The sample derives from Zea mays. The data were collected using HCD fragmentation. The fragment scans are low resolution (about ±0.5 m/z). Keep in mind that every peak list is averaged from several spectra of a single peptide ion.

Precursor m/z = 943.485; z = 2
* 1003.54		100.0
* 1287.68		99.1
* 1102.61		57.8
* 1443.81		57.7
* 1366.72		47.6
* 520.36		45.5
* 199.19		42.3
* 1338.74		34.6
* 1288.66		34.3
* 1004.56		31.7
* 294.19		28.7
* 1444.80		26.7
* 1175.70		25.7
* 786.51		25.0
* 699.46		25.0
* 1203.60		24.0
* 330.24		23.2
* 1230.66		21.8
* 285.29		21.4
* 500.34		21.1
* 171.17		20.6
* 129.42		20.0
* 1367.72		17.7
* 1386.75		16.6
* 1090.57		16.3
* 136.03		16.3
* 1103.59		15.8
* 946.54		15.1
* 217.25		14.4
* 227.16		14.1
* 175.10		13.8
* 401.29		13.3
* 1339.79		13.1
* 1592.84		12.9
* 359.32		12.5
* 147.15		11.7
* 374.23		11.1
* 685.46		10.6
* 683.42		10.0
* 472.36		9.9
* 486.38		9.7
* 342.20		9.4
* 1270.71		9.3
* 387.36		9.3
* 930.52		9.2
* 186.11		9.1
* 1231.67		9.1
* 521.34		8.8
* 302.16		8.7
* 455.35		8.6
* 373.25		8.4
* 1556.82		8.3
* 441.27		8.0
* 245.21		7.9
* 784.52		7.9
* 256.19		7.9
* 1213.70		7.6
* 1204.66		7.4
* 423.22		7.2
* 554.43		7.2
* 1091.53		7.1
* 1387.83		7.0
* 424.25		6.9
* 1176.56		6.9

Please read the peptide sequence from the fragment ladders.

The precursor ion at m/z 943.485 carries charge 2+, so its neutral mass is 1884.955 Da.

y ladder, starting at 19.018 for water plus a proton, read from the C-terminus:
y1 175.10: +156.08 = R
y3 359.32: +184.22 = a gap, perhaps A + L/I, or P + S
y? 699.46: +340.14 = a stretch that the mass alone does not identify
y? 786.51: +87.05 = S
y? 946.54: +160.03 = a gap, perhaps C + G
y? 1003.54: +57.00 = G
y? 1102.61: +99.07 = V
y? 1230.66: +128.05 = K/Q
y? 1287.68: +57.02 = G
y? 1386.75: +99.07 = V
y? 1443.81: +57.06 = G
y? 1556.82: +113.01 = L/I
Subtract the last y ion from the whole peptide (MH+): 329.14 = a stretch that the mass alone does not identify

b ions in order from the N-terminus, measured from a proton (1.007):
b2 199.19: +198.18 = a gap, perhaps P + T, or V + V
b3 330.24: +131.05 = M
b5 500.34: +170.10 = a gap, perhaps A + V, or G + L/I
b? 784.52: +284.18 = a gap, perhaps F + H, or H + M(+15.99), or K/Q + R

The steps fix {198.18}MLGVG(K/Q)VG{160.03}S{340.14}{184.22}R, where a mass stands for residues that they leave open. Each L may be isoleucine.

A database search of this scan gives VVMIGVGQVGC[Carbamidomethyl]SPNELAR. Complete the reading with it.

Gap 198.18 -> VV (198.137)
Gap 160.03 -> C[Carbamidomethyl] (160.031)
Gap 340.14 -> PNE (340.138)
Gap 184.22 -> LA (184.121)
The peptide's calculated mass is 1884.955 Da.

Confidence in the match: very strong, 99%
Ions assigned:
175.10  y1+
359.32  y3+
699.46  y6+
786.51  y7+
946.54  y8+
1003.54  y9+
1102.61  y10+
1230.66  y11+
1287.68  y12+
1386.75  y13+
1443.81  y14+
1556.82  y15+
199.19  b2+
330.24  b3+
500.34  b5+
784.52  b8+
342.20  y3-NH3+
1213.70  y11-NH3+
1270.71  y12-NH3+
171.17  a2+
302.16  a3+
472.36  a5+
1004.56  y9+ isotope
1103.59  y10+ isotope
1231.67  y11+ isotope
1288.66  y12+ isotope
1387.83  y13+ isotope
1444.80  y14+ isotope